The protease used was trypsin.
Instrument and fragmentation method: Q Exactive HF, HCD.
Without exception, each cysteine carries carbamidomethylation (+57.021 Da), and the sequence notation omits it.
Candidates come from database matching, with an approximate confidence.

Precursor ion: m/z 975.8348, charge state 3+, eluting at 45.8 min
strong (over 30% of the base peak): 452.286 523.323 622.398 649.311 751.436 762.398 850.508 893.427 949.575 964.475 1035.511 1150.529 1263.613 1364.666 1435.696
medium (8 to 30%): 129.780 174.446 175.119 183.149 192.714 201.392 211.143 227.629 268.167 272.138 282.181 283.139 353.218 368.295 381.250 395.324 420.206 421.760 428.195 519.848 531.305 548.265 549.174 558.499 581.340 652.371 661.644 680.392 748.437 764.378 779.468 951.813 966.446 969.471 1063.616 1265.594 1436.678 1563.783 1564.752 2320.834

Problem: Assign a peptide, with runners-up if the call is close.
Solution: VAPIAAVEVVNPAMQATIDAAMLTQMNR 99%

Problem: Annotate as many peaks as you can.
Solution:
1150.529 y10
893.427 y7
649.311 y5
523.323 b6
1035.511 y9
850.508 b9
1364.666 y12
964.475 y8
762.398 y6
452.286 b5
1435.696 y13
751.436 b8
1263.613 y11
622.398 b7
949.575 b10
353.218 int. APIA
548.265 y4
282.181 int. API
428.195 int. PAMQ
420.206 y3
183.149 int. PI-CO
1063.616 b11
211.143 int. PI
175.119 y1
381.250 b4
283.139 int. NPA
1563.783 y14
268.167 b3
272.138 y2-NH3

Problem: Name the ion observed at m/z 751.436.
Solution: m/z 751.436 is labelled b8, which refers to the first 8 residues (VAPIAAVE), charge 1+.

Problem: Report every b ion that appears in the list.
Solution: b3, b4, b5, b6, b7, b8, b9, b10 and b11.

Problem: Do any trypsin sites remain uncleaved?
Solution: There are none.

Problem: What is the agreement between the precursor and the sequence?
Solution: theoretical_mz=975.8380; error=-3.3 ppm.